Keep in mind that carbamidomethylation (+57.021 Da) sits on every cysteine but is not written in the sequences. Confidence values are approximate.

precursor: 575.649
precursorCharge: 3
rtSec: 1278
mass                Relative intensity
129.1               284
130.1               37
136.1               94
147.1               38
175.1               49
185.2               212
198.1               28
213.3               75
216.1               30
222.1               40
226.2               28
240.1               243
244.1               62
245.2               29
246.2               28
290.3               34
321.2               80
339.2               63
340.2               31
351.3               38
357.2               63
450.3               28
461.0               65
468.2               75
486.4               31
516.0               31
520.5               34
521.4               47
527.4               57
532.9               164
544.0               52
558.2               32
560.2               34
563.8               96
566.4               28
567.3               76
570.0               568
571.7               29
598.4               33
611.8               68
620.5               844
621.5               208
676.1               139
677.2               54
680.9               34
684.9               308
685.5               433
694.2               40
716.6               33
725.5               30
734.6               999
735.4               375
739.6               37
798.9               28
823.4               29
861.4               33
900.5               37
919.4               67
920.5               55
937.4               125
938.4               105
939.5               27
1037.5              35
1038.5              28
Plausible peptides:
#1 Q(deam)KVEPLRAELQEGAR [fair]
Observed mass: 1723.925 Da
Fragment annotation: 175.1 y(1)+, 240.1 b(2)-H2O+, 339.2 b(3)-H2O+, 357.2 b(3)+, 468.2 b(4)-H2O+, 486.4 b(4)+, 532.9 y(14)+++, 560.2 y(5)+, 570.0 p-H2O+++, 620.5 y(11)++, 676.1 y(12)-H2O++, 684.9 y(12)++, 734.6 y(13)++

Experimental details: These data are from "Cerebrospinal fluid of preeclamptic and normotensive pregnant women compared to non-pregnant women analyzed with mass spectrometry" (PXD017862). Sample origin: Homo sapiens. Recorded for this sample: material: cerebrospinal fluid; clinical group: non-pregnant. The digesting enzyme was trypsin. Instrument: Orbitrap Fusion Lumos (fragmentation by HCD). The fragment scans are low resolution (about ±0.5 m/z).